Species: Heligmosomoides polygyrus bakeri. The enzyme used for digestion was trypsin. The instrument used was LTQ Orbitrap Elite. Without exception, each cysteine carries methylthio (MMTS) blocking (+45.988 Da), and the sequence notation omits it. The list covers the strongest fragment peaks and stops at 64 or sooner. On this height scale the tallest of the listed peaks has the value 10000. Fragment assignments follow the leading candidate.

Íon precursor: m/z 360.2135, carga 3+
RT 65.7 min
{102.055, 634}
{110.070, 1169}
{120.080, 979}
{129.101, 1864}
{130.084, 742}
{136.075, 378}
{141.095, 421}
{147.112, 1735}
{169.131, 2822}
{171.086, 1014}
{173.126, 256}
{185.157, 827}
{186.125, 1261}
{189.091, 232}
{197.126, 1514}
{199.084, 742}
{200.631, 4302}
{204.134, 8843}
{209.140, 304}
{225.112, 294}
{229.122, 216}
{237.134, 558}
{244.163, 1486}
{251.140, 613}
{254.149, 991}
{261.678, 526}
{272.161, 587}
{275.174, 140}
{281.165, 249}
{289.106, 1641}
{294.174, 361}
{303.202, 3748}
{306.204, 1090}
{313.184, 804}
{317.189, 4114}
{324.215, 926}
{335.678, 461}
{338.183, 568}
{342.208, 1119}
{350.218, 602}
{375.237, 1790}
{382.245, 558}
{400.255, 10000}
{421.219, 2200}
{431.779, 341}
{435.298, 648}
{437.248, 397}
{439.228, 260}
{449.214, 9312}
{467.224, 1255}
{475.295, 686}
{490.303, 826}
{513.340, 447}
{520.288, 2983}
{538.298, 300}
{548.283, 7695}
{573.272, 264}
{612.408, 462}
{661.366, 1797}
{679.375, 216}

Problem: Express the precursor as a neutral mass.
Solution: Taking the proton mass 1.00728 off the m/z and then multiplying by 3 gives 1077.619 Da.

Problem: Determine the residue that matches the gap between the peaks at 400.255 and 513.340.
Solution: It works out to 113.085, which fits leucine or isoleucine (L/I) (residue mass 113.084).

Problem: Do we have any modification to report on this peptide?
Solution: Negative.

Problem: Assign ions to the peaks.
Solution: 147.112 -> y1 +K, 204.134 -> y2 +G, 303.202 -> y3 +V, 400.255 -> y4 +P, 200.631 -> y4 2+, 513.340 -> y5 +I, 612.408 -> y6 +V, 375.237 -> y7 2+ +H, 431.779 -> y8 2+ +L, 475.295 -> y9 2+ +S, 467.224 -> b4, 679.375 -> b6 +VI, 129.101 -> y1-H2O, 130.084 -> y1-NH3, 186.125 -> y2-H2O, 382.245 -> y4-H2O, 449.214 -> b4-H2O, 225.112 -> b4-H2O 2+, 548.283 -> b5-H2O, 661.366 -> b6-H2O, 102.055 -> a1, 439.228 -> a4, 209.140 -> int(HV-CO), 237.134 -> int(HV), 254.149 -> int(PVG), 338.183 -> int(SLH), 350.218 -> int(LHV), 437.248 -> int(SLHV), 110.070 -> immonium H

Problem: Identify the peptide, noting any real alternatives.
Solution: ESLHVIPVGK
P(correct): 99%
Other contenders: nothing close